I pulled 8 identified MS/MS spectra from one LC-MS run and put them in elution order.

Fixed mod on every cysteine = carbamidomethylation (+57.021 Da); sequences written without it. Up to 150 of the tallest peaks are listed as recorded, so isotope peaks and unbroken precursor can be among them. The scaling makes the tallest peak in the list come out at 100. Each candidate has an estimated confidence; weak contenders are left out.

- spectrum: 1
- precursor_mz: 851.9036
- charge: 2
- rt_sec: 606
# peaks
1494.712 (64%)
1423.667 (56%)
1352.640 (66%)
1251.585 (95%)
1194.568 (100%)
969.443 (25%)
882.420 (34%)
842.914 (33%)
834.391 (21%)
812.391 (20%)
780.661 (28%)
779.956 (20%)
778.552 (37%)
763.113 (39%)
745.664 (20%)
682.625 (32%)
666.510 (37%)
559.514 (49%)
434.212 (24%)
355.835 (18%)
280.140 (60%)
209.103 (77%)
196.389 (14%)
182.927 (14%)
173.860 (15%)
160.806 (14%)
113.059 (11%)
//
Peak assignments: y9 882.420 | y10 +S 969.443 | y13 +PGA 1194.568 | y14 +G 1251.585 | y15 +T 1352.640 | y16 +A 1423.667 | y17 +A 1494.712 | b2 +AH 209.103 | b3 +A 280.140 | b5-H2O 434.212 | p-H2O^2 842.914
Peptide call: AHAATGPGASGAGNAHAER (90%)
Mods: none
Elemental formula: C68H107N27O25
Calculated mass: 1701.7931 Da
Intensity explained: 62%
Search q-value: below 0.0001
Measured neutral mass: 1701.793 Da

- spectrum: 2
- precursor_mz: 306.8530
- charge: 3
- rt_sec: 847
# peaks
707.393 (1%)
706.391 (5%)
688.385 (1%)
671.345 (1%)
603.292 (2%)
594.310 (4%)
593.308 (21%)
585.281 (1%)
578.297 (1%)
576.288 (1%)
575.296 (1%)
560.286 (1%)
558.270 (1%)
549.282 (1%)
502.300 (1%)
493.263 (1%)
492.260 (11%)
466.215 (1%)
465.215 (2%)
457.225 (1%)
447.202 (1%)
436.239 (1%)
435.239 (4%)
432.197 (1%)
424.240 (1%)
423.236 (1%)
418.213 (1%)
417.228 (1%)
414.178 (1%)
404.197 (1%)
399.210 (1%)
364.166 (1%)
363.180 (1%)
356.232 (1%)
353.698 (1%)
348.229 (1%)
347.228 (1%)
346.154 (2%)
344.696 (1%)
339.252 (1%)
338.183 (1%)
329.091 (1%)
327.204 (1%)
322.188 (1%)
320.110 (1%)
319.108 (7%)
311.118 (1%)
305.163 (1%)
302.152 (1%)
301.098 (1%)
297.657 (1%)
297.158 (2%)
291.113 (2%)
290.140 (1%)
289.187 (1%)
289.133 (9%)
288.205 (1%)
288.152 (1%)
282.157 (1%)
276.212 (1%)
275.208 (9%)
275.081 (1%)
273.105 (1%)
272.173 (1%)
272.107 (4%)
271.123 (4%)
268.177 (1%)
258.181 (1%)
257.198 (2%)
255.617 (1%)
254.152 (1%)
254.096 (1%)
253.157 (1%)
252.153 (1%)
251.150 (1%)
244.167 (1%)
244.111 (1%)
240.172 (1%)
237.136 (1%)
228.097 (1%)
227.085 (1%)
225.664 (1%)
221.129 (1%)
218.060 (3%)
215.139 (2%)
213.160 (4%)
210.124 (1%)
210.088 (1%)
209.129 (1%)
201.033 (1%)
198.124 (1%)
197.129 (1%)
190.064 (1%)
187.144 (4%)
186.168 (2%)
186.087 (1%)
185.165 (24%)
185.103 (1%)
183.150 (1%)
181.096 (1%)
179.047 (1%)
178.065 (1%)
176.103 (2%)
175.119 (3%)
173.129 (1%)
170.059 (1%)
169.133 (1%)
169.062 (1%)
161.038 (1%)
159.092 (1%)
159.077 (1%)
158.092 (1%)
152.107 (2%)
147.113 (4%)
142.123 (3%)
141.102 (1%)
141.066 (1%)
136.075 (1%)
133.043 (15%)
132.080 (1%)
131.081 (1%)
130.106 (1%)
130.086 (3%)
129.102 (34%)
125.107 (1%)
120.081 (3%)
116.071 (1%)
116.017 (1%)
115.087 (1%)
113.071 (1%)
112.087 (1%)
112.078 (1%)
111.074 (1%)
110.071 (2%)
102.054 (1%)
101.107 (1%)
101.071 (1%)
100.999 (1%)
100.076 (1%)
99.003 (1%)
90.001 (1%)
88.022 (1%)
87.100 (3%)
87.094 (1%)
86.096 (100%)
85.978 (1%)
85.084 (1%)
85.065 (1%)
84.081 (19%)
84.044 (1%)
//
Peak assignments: y1 +K 147.113 | y2 +K 275.208 | y3 +C 435.239 | y4 +G 492.260 | y5 +T 593.308 | y5^2 297.158 | y6 +L 706.391 | y6^2 353.698 | b2 +IV 213.160 | y1-H2O 129.102 | y1-NH3 130.086 | y2-H2O 257.198 | y2-NH3 258.181 | y3-H2O 417.228 | y3-NH3 418.213 | y5-H2O 575.296 | y5-NH3 576.288 | y5-H2O^2 288.152 | y6-H2O 688.385 | y6-H2O^2 344.696 | a2 185.165 | int(TG-CO) 131.081 | int(TG-H2O) 141.066 | int(TG) 159.077 | int(LT-CO) 187.144 | int(GC-CO) 190.064 | int(LT-H2O) 197.129 | int(LT) 215.139 | int(GC) 218.060 | int(CK) 289.133 | int(TGC-H2O) 301.098 | int(TGC) 319.108 | int(GCK) 346.154 | int(TGCK) 447.202 | Imm-K-NH3 84.081 | Imm-L/I 86.096 | Imm-K 101.107 | Imm-C(cam) 133.043 | Imm-K-NH3+i 85.084 | Imm-L/I+i 87.100 | y1-H2O+i 130.106 | a2+i 186.168 | y2+i 276.212 | int(CK)+i 290.140 | y5^2+i 297.657 | int(TGC)+i 320.110 | y3+i 436.239 | y4+i 493.263 | y5+i 594.310 | y6+i 707.393
Peptide call: IVLTGCKK (99%)
Mods: only the fixed ones
Elemental formula: C40H75N11O11S
Calculated mass: 917.5368 Da
Intensity explained: 80%
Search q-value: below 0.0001
Measured neutral mass: 917.537 Da

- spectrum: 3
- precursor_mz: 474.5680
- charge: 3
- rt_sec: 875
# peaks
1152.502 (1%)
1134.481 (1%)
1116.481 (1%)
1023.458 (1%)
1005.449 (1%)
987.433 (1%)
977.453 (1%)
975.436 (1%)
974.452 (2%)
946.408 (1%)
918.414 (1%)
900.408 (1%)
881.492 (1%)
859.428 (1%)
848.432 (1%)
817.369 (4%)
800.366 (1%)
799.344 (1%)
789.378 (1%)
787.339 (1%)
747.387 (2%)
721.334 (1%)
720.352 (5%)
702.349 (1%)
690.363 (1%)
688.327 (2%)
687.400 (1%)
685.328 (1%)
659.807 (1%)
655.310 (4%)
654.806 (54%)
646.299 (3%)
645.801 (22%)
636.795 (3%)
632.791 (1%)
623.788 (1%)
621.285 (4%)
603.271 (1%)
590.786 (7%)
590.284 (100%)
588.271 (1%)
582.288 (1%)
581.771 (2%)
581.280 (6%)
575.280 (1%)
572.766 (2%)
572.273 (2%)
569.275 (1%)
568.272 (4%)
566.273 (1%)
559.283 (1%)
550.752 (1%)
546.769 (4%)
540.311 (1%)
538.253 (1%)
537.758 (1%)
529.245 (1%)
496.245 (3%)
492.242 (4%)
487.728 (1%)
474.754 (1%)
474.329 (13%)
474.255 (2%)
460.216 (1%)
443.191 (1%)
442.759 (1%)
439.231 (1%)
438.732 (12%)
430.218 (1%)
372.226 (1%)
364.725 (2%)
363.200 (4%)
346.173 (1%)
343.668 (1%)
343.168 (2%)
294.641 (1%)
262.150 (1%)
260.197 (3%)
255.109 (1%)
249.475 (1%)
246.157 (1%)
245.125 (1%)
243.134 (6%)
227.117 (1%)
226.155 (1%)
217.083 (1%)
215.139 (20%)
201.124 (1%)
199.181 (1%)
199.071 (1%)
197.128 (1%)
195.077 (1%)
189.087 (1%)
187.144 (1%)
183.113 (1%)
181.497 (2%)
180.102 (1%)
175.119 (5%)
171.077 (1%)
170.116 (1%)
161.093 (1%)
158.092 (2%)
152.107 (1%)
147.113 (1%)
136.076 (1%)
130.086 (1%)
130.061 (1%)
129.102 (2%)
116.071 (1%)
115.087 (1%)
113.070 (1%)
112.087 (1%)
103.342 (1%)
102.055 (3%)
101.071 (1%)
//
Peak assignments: y1 +R 175.119 | y2 +S 262.150 | y3 +T 363.200 | y4 +E 492.242 | y5 +E 621.285 | y6 +V 720.352 | y7^2 +R 438.732 | y8^2 +D 496.245 | y9^2 +T 546.769 | y10^2 +S 590.284 | y11^2 +E 654.806 | b2 +LE 243.134 | b6 702.349 | y1-NH3 158.092 | y2-NH3 245.125 | y3-NH3 346.173 | y5-H2O 603.271 | y7-NH3 859.428 | y7-NH3^2 430.218 | y8-NH3 974.452 | y8-NH3^2 487.728 | y9-H2O^2 537.758 | y9-NH3^2 538.253 | y10-H2O^2 581.280 | y10-NH3^2 581.771 | y11-H2O^2 645.801 | a2 215.139 | int(ST-CO) 161.093 | int(ST-H2O) 171.077 | int(ST) 189.087 | int(ES-H2O) 199.071 | int(ES) 217.083 | int(STDR) 460.216 | Imm-E 102.055 | Imm-R-NH3 112.087 | y7^2+i 439.231 | y10^2+i 590.786 | y11-H2O^2+i 646.299 | y11^2+i 655.310
Peptide call: LESTDRVEETSR (99%)
Mods: none
Elemental formula: C56H96N18O25
Calculated mass: 1420.6794 Da
Intensity explained: 76%
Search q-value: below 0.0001
Measured neutral mass: 1420.682 Da

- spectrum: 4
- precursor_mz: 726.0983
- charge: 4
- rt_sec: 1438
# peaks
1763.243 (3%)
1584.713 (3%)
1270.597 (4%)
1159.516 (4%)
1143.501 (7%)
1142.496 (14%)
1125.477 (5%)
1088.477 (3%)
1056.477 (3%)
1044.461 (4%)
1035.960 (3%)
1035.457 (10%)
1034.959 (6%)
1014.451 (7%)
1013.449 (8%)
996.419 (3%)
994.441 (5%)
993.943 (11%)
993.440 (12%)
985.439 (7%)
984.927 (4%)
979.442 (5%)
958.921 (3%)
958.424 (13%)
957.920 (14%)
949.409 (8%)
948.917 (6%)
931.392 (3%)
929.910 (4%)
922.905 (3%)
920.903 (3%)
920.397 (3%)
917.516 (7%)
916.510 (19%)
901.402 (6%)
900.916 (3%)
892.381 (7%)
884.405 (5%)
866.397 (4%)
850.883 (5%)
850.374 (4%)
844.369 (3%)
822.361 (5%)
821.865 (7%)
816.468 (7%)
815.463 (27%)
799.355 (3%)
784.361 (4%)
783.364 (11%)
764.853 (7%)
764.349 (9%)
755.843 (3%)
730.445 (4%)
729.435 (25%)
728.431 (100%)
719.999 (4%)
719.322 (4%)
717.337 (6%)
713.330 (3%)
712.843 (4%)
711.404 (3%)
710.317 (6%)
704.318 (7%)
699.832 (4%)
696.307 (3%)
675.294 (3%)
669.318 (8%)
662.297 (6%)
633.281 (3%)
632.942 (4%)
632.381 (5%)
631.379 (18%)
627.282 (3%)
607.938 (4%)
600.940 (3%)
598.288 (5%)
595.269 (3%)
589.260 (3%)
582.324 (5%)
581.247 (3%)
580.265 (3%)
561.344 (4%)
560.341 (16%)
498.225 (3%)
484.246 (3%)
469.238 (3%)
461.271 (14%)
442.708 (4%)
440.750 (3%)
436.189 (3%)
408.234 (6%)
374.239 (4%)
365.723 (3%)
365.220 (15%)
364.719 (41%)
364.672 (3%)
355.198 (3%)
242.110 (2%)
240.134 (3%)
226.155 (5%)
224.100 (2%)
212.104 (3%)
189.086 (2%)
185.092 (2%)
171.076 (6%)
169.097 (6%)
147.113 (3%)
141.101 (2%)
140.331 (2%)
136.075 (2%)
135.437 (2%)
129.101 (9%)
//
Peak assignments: y1 +K 147.113 | y3 +NL 374.239 | y4 +S 461.271 | y5 +V 560.341 | y6 +A 631.379 | y7 +P 728.431 | y7^2 364.719 | y8 +S 815.463 | y8^2 408.234 | y9 +T 916.510 | b2 +KP 226.155 | b3 +E 355.198 | b4 +E 484.246 | b5 +N 598.288 | b6 +A 669.318 | b7 +N 783.364 | b8 +T 884.405 | b8^2 442.708 | b9 +E 1013.449 | b10 +E 1142.496 | b11 +K 1270.597 | b12^2 +Q 699.832 | b13^2 +E 764.349 | b14^2 +D 821.865 | b15^2 +G 850.374 | b16^3 +T 600.940 | b18^2 +GG 957.920 | b19^2 +A 993.440 | b20^3 +T 696.307 | y1-H2O 129.101 | y7-NH3 711.404 | b3-H2O^2 169.097 | b8-H2O 866.397 | b9-NH3 996.419 | b9-H2O^2 498.225 | b10-NH3 1125.477 | b11-NH3^2 627.282 | b13-NH3^2 755.843 | b16-NH3^2 892.381 | b17-H2O^2 920.397 | b18-H2O^2 948.917 | b18-NH3^2 949.409 | b19-NH3^2 984.927 | b20-H2O^2 1034.959 | b20-NH3^2 1035.457 | int(TS-H2O) 171.076 | int(SP) 185.092 | int(TS) 189.086 | int(PAVSN) 469.238 | int(PAVSNL) 582.324 | y7^2+i 365.220 | y7^2+2i 365.723 | y5+i 561.344 | y6+i 632.381 | y7+i 729.435 | b13^2+i 764.853 | b7+i 784.361 | y8+i 816.468 | b14^2+i 822.361 | b15^2+i 850.883 | y9+i 917.516 | b17-H2O^2+i 920.903 | b18^2+i 958.424 | b18^2+2i 958.921 | b19^2+i 993.943 | b19^2+2i 994.441 | b9+i 1014.451 | b20-NH3^2+i 1035.960 | b10+i 1143.501
Peptide call: KPEENANTEEKQEDGTGGATSPAVSNLK (99%)
Mods: none
Elemental formula: C118H193N35O50
Calculated mass: 2900.3636 Da
Intensity explained: 80%
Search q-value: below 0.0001
Measured neutral mass: 2900.364 Da

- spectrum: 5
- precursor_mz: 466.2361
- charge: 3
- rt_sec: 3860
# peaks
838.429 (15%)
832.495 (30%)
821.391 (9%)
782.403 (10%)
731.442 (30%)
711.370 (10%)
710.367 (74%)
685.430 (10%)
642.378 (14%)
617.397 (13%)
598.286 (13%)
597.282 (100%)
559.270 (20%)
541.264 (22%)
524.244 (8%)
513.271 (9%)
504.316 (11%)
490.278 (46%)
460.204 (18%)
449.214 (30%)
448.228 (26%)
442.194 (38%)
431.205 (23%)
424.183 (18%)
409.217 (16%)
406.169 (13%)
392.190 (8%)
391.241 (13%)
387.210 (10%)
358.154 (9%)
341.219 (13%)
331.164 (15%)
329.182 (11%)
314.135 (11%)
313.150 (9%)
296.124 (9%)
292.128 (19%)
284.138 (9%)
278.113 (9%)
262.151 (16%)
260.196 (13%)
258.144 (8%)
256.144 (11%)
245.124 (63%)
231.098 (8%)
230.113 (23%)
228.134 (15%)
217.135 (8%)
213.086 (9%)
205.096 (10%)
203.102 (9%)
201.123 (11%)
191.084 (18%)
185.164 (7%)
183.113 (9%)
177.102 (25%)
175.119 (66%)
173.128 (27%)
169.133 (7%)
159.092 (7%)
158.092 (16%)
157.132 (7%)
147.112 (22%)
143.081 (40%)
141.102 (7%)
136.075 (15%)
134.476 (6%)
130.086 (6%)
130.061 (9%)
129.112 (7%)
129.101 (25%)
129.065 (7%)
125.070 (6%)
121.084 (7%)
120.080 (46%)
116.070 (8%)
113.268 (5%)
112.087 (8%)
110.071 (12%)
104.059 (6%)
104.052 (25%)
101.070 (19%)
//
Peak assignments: y1 +R 175.119 | y2 +S 262.151 | y3 +F 409.217 | y5 +MG 597.282 | y6 +L 710.367 | y7 +Q 838.429 | b2 +ET 231.098 | b4 +TQ 460.204 | b5 +V 559.270 | y1-NH3 158.092 | y2-NH3 245.124 | y3-NH3 392.190 | y4-H2O 448.228 | y4-NH3 449.214 | y7-NH3 821.391 | b2-H2O 213.086 | b3-H2O 314.135 | b4-H2O 442.194 | b5-H2O 541.264 | b7-H2O 782.403 | a2 203.102 | int(GF-CO) 177.102 | int(GF) 205.096 | int(QV) 228.134 | int(TQ) 230.113 | int(GFS) 292.128 | int(TTQ-H2O) 313.150 | int(TQV) 329.182 | int(TTQ) 331.164 | int(VQL) 341.219 | Imm-Q 101.070 | Imm-M 104.052 | Imm-R-NH3 112.087 | Imm-F 120.080 | Imm-F+i 121.084 | y5+i 598.286 | y6+i 711.370
Peptide call: ETTQVQLMGFSR (99%)
Mods: none
Elemental formula: C59H97N17O20S
Calculated mass: 1395.6816 Da
Intensity explained: 59%
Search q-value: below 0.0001
Measured neutral mass: 1395.686 Da

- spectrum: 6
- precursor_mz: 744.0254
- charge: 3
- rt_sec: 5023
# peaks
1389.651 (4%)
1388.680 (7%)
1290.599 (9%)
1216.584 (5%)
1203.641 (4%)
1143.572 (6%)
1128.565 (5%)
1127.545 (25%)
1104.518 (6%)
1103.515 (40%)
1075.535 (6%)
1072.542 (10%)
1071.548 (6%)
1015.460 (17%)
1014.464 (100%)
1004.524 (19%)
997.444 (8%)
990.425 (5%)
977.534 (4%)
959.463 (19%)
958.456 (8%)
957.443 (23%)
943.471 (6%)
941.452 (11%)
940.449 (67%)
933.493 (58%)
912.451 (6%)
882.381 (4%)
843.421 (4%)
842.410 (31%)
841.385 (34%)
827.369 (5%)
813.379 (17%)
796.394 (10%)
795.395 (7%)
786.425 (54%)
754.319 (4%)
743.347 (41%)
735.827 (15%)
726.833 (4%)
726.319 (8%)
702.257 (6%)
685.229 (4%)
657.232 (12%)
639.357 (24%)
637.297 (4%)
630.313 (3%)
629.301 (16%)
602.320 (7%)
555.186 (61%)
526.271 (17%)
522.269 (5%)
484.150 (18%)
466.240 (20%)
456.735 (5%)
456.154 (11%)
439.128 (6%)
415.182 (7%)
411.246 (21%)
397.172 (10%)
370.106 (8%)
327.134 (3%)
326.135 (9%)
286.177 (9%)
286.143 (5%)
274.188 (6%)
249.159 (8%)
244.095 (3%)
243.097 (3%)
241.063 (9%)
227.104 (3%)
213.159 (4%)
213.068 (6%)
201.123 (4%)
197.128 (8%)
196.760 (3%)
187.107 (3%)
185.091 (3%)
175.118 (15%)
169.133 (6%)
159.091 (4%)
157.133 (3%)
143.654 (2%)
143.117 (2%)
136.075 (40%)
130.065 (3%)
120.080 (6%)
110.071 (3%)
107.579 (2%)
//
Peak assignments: y1 +R 175.118 | y4 +GFS 466.240 | y5 +Y 629.301 | y7 +VN 842.410 | y8 +D 957.443 | y9 +G 1014.464 | y10 +L 1127.545 | y11 +Y 1290.599 | b5 522.269 | b6 +D 637.297 | b8 +GF 841.385 | b9 +V 940.449 | b10 +Y 1103.515 | b11 +L 1216.584 | y6-NH3 726.319 | y9-NH3 997.444 | a2 157.133 | a9 912.451 | Imm-H 110.071 | Imm-F 120.080 | Imm-Y 136.075 | b9+i 941.452 | y9+i 1015.460 | b10+i 1104.518
Peptide call: LAAEHDGFVYLGDVNYGFSR (99%)
Mods: none
Elemental formula: C102H144N26O31
Calculated mass: 2229.0491 Da
Intensity explained: 43%
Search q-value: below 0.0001
Measured neutral mass: 2229.054 Da

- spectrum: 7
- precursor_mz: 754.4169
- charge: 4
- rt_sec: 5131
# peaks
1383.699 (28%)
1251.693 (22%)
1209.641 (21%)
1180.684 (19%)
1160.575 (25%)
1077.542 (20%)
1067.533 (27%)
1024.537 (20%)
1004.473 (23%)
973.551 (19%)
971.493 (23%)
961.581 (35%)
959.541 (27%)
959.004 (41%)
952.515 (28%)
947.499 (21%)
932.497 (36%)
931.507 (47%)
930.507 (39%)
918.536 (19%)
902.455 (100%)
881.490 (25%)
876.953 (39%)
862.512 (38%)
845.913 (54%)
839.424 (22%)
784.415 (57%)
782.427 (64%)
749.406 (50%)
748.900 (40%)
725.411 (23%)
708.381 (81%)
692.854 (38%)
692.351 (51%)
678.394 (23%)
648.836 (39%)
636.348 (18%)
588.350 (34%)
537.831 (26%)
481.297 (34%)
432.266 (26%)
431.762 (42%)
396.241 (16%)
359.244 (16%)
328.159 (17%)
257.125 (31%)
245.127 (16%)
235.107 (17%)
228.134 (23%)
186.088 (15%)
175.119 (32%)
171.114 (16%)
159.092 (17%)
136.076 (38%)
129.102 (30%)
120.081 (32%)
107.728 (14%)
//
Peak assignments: y1 +R 175.119 | y5 588.350 | y6 +H 725.411 | y7 +G 782.427 | y8 +V 881.490 | y12 1209.641 | y13^2 +S 648.836 | y14 +S 1383.699 | y14^2 692.351 | y15^2 +L 748.900 | y16^2 +A 784.415 | y18^2 +GQ 876.953 | b6 678.394 | b7^2 +L 396.241 | b8 +A 862.512 | b8^2 431.762 | b9 +V 961.581 | b9^2 481.297 | b10^2 +L 537.831 | b29^3 947.499 | y6-NH3 708.381 | y17-H2O^2 839.424 | int(AV) 171.114 | int(GQ) 186.088 | int(AVG) 228.134 | int(GQA) 257.125 | b8^2+i 432.266 | y14^2+i 692.854 | y15^2+i 749.406
Peptide call: KLEGHLLAVLTSGQALSSGEAAVGHSLVNR (99%)
Mods: none
Elemental formula: C130H220N40O42
Calculated mass: 3013.6309 Da
Intensity explained: 55%
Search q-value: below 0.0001
Measured neutral mass: 3013.638 Da

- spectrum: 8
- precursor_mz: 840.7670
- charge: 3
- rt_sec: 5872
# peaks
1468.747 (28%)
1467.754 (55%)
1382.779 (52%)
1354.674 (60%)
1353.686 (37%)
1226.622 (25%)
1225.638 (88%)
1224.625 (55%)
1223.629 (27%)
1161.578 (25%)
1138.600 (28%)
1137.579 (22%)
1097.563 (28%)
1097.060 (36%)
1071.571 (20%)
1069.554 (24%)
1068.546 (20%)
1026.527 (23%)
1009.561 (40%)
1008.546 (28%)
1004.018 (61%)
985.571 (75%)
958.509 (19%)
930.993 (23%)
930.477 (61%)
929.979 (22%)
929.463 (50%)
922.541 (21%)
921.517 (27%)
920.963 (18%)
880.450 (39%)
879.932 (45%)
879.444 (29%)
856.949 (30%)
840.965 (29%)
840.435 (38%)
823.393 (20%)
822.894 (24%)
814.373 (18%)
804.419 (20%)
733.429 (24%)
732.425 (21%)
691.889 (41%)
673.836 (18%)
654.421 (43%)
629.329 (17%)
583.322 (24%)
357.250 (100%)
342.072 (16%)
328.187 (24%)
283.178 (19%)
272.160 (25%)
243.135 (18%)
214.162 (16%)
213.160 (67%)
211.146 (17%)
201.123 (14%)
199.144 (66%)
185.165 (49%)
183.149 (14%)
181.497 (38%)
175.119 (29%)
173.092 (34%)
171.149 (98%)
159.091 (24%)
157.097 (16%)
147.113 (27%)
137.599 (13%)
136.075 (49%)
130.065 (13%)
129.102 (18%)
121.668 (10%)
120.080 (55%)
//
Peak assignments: y1 +K 147.113 | y3 +PI 357.250 | y6 +PTV 654.421 | y9 +PSF 985.571 | y13 1382.779 | y13^2 691.889 | y16^2 +SNE 856.949 | y17^2 +F 930.477 | y18^2 +F 1004.018 | y19^2 +W 1097.060 | y20^2 +E 1161.578 | b2 +VV 199.144 | b3 +E 328.187 | y1-H2O 129.102 | y15-H2O^2 804.419 | a2 171.149 | int(PGK) 283.178 | int(PSFPTV) 629.329 | Imm-F 120.080 | Imm-W 159.091 | y19^2+i 1097.563
Peptide call: VVEWFFSNEPGKDPSFPTVPIK (90%)
Mods: none
Elemental formula: C121H174N26O33
Calculated mass: 2519.2737 Da
Intensity explained: 38%
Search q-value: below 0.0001
Measured neutral mass: 2519.279 Da

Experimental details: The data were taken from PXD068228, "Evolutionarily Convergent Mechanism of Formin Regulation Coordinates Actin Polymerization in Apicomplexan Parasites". Sampled organism(s): Toxoplasma gondii ME49. The sample: strain: ME49; extract: in-gel tryptic digest. Proteins were digested with trypsin. Instrument | Orbitrap Eclipse.